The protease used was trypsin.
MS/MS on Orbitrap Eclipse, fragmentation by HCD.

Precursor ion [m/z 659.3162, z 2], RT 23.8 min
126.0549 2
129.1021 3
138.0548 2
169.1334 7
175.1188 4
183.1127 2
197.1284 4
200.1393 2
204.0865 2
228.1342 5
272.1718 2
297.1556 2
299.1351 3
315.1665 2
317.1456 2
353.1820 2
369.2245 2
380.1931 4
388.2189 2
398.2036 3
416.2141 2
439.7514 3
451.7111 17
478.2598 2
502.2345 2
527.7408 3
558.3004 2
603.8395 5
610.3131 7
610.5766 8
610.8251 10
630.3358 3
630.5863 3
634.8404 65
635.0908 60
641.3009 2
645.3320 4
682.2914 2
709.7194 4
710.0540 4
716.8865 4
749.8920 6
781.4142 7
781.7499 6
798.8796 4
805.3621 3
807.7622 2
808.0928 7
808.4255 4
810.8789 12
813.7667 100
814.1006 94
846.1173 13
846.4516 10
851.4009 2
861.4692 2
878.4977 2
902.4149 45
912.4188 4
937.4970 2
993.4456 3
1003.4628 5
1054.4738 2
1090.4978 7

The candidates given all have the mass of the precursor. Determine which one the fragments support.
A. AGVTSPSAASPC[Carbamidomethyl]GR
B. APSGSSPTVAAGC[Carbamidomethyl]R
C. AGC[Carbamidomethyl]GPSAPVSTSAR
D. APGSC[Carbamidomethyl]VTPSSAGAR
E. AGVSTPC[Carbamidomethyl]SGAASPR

E, that is, AGVSTPC[Carbamidomethyl]SGAASPR. Counting the matched b and y ions gives 7 for A, 2 for B, 1 for C, 2 for D and 13 for E.

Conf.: very high, 99%
Explained peaks: 175.1188 is y1, 200.1393 is a3, 228.1342 is b3, 272.1718 is y2, 297.1556 is b4-H2O, 315.1665 is b4, 388.2189 is a5, 398.2036 is b5-H2O, 416.2141 is b5, 451.7111 is y9 2+, 502.2345 is y10 2+, 558.3004 is y6, 645.3320 is y7, 805.3621 is y8, 902.4149 is y9, 1003.4628 is y10, 1090.4978 is y11